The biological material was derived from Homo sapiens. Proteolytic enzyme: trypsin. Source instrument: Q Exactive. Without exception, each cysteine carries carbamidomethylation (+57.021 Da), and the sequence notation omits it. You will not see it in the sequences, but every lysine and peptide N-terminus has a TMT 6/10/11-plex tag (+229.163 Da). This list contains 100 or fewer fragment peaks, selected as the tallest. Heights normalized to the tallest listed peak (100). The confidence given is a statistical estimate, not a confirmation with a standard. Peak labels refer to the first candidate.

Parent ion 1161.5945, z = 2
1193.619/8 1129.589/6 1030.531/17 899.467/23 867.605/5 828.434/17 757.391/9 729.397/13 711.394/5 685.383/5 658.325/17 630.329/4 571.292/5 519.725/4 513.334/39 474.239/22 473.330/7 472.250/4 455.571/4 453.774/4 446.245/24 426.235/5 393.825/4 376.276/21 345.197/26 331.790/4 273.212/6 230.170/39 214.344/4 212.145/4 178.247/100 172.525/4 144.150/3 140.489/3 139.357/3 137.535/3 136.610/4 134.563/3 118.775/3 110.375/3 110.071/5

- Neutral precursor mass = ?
  In daltons, 2321.174, from (m/z − 1.00728) × 2.

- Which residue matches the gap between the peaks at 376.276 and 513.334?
  Peak-to-peak difference 137.058; matches histidine (H), residue mass 137.059.

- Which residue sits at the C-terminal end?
  That is lysine (K).

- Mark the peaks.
  376.276,y1 +K
513.334,y2 +H
685.383,y4 +GD
1193.619,y8
345.197,b1 +D
474.239,b2 +E
571.292,b3 +P
658.325,b4 +S
757.391,b5 +V
828.434,b6 +A
899.467,b7 +A
446.245,a2
630.329,a4
729.397,a5
426.235,internal PSVAA
110.071,imm H
230.170,intact tag

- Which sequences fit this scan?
  DEPSVAAMVYPFTGDHK
Chance of being right: 0.99

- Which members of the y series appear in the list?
  y1, y2, y4 and y8.

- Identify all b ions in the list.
  b1, b2, b3, b4, b5, b6 and b7.

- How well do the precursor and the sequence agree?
  Computed m/z 1161.5957, giving -1.0 ppm error.

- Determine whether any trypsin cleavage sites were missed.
  It has none.